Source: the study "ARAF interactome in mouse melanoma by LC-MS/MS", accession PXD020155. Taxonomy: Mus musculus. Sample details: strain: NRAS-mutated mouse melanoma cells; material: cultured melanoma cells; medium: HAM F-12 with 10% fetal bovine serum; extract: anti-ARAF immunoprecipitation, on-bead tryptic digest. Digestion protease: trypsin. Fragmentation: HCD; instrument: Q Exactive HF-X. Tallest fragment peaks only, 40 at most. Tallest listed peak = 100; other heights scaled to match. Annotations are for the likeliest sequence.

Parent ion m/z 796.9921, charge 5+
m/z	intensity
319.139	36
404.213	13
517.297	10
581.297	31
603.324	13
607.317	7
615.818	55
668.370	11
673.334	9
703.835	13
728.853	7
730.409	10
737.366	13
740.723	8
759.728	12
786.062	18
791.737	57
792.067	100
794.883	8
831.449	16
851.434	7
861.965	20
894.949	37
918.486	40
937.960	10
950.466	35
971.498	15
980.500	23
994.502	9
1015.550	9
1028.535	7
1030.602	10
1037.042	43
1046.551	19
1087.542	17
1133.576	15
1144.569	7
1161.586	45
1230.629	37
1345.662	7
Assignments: y6+ = 668.370, y14++ = 703.835, b17++ = 861.965, b20++ +PPI = 1015.550
ID: ISLQDLSKERRPGGAGGPPIGDEDEGGEASAEHPAVEPR
P(correct): 0.60
Other candidates: another sequence or form 0.40